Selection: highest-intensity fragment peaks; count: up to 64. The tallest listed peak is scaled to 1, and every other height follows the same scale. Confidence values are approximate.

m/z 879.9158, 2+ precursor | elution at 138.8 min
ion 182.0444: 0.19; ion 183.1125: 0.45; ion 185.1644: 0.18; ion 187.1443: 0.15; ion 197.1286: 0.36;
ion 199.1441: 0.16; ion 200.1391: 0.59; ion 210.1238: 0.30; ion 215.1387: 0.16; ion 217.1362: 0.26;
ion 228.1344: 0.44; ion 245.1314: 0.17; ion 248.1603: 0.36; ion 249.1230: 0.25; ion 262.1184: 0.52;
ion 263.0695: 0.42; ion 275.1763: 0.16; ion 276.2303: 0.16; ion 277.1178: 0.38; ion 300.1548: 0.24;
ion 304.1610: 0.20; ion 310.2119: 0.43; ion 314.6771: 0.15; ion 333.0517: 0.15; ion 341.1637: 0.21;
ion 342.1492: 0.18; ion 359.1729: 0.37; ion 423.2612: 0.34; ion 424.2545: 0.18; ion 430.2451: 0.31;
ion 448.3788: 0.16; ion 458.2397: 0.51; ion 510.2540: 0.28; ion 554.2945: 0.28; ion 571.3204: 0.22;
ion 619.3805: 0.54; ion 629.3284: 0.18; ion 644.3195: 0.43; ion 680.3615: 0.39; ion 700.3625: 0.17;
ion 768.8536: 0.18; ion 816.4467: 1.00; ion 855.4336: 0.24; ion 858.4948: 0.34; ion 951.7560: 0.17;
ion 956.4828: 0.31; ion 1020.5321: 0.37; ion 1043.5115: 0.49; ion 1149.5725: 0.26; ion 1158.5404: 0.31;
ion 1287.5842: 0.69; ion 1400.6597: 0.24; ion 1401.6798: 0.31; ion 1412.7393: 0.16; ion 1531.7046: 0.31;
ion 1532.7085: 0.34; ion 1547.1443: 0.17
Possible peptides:
* QVMIEDSTAYELFGR (fairly high, 90%)
Explained intensity: 29%
Backbone bonds with an ion: 7 of 14
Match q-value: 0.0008
Protein match: Ribosomal protein uS12 methylthiotransferase RimO (rimO, Q8KCL7)
Position in protein: 417-431
Precursor neutral mass: 1757.817 Da
Residues the ladder does not order: Q1-V2, A9-R15
Identified fragments: 1287.58 [y11], 200.14 [a2], 1043.51 [y9], 228.13 [b2], 359.17 [b3], 1532.71 [y13 13C], 1158.54 [y10], 1531.70 [y13], 956.48 [y8], 210.12 [b2-H2O], 1400.66 [y12], 855.43 [y7], 341.16 [b3-H2O], 342.15 [b3-NH3]
Apparently also in the isolation window: ALDM(ox)YESGPVGLFDTK, charge 2, m/z 879.92; its peaks: 248.16 [y2], 300.15 [b3], 510.25 [y4], 680.36 [y6], 1020.53 [y10], 1149.57 [y11]

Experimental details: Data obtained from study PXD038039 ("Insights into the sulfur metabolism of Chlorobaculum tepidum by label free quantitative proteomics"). Species of origin: Chlorobaculum tepidum TLS. Recorded for this sample: material: whole cell lysate; time: 20 hours post incubation. The digest was prepared with trypsin. Ions fragmented via HCD.